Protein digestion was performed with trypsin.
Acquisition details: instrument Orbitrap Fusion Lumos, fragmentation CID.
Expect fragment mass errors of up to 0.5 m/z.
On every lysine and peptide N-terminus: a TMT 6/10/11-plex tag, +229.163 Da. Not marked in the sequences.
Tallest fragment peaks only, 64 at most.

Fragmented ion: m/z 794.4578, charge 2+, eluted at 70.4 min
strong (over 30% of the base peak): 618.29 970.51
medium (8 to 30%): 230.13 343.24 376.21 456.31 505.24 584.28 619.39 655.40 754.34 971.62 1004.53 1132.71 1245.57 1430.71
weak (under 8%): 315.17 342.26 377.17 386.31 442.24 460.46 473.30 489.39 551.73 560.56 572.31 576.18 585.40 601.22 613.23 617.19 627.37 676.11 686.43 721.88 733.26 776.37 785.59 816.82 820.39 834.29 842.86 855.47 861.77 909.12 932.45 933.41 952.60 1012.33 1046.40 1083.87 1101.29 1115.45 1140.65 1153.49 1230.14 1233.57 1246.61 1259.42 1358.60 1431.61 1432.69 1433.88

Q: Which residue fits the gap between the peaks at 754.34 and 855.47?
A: That is a gap of 101.13, so it matches threonine (T) (residue mass 101.05).

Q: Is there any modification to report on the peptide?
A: No.

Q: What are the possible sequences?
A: LLQAVTDLGWSR - very high, 99%

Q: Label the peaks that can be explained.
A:
315.17: a1
343.24: b1
456.31: b2
505.24: y4
584.28: b3
585.40: b3 isotope
601.22: y5-NH3
618.29: y5
619.39: y5 isotope
627.37: a4
655.40: b4
733.26: y6
754.34: b5
785.59: prec-H2O++
834.29: y7
855.47: b6
933.41: y8
952.60: b7-H2O
970.51: b7
971.62: b7 isotope
1004.53: y9
1115.45: y10-NH3
1132.71: y10
1140.65: b9
1245.57: y11
1246.61: y11 isotope

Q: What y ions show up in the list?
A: y4, y5, y6, y7, y8, y9, y10 and y11.

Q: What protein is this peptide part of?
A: Probable ATP-dependent RNA helicase DDX56 (DDX56, Q9NY93), residues 18 to 29.